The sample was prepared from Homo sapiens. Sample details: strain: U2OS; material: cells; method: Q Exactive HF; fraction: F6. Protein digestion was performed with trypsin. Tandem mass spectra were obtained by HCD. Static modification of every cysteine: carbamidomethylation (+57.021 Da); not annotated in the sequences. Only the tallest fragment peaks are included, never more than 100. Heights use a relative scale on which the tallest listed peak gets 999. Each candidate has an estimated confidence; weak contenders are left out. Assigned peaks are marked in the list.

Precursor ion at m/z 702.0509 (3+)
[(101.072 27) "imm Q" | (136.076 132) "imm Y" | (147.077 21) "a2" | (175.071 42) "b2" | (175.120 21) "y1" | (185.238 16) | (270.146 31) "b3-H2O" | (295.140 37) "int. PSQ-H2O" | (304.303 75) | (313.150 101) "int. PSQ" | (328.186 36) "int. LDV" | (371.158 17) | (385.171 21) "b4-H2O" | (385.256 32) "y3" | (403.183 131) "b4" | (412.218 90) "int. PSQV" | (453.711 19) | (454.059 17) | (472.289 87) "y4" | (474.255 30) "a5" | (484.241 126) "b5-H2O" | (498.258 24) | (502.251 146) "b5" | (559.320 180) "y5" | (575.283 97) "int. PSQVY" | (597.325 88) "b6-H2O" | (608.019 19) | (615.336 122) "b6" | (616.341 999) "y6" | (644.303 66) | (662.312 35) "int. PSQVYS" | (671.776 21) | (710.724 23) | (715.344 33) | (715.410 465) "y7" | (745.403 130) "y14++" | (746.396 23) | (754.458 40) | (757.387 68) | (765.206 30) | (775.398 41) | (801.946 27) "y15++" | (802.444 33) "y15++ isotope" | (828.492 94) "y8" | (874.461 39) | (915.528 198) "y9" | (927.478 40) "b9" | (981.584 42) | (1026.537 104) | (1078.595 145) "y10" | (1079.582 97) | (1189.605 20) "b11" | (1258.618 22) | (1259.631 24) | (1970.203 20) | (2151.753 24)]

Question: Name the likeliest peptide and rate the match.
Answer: SSLDVLPSQVYSLVGSSPLR
Est. probability: 0.99

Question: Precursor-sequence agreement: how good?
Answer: Calc. m/z 702.0477, error +4.6 ppm.

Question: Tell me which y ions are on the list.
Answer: y1, y3, y4, y5, y6, y7, y8, y9, y10, y14 and y15.

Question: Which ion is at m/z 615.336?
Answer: The peak at m/z 615.336 is b6: the first 6 residues (SSLDVL), charge 1+.

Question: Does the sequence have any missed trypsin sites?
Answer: Zero.